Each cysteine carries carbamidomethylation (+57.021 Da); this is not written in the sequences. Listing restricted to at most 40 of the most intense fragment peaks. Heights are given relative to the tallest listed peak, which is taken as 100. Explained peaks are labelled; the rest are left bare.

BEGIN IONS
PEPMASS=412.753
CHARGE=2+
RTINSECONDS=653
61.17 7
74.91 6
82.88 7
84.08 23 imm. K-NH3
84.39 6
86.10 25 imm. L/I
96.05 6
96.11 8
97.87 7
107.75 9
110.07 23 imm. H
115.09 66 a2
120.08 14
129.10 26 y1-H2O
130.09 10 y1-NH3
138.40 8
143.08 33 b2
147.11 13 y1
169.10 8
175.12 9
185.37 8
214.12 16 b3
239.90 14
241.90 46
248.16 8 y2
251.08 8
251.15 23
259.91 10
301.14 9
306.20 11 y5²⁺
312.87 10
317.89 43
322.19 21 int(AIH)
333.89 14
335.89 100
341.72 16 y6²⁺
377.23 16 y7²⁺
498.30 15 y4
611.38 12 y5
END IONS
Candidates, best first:
- AAAIHLTK (high, 99%)
Elemental formula: C37H65N11O10 | Explained intensity: 47% | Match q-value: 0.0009

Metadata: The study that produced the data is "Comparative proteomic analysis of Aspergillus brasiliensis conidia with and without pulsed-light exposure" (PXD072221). Source species: Aspergillus brasiliensis CBS 101740. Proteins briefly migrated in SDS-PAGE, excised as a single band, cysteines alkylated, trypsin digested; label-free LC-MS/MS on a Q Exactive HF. Sample details: strain: CBS 101740; material: conidia; treatment: untreated control; dose: 0 J/cm2. Proteins were cut into peptides with trypsin. Tandem mass spectra were obtained on Q Exactive HF.